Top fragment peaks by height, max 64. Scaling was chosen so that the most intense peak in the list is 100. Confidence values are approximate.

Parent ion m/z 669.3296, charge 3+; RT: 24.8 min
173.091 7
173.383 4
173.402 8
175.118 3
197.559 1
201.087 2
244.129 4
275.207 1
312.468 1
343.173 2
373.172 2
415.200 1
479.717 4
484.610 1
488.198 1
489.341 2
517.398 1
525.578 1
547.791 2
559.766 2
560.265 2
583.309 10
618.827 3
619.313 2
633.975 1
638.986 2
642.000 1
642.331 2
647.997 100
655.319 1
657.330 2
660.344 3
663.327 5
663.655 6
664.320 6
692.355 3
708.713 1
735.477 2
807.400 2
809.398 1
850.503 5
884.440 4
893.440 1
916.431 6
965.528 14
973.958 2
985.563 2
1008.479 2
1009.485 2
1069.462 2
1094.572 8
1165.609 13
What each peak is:
ion	m/z
y_1 +R	175.118
y_7	807.400
b_3 +RAD	343.173
b_7^2+	415.200
b_8^2+ +E	479.717
b_13^2+	692.355
b_15^2+ +SM(ox)	809.398
b_17^2+ +VD	916.431
b_10-17	1069.462
precursor-64^3+	647.997
precursor-18^3+	663.327
precursor-17^3+	663.655
Peptide: RADRENSEGAIALSM(ox)VDR, high
Mods: oxidation on M15
Molecular formula: C79H136N28O31S
Calculated mass: 2004.9647 Da
Error: +1.1 ppm
Explained intensity: 50%
Source protein: Elongation factor Ts (tsf, A0A0D8FVW0)
Location: 52-69
Order taken from the database: R1-D3, R4-S7, G9-I11, A12-L13, S14-M15, V16-D17

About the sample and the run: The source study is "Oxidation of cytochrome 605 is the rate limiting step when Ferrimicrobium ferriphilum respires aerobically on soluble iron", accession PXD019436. The sample analysed here came from Ferrimicrobium acidiphilum DSM 19497. Protein cleavage by trypsin. For these measurements the instrument was Orbitrap Fusion and fragmentation was done by HCD.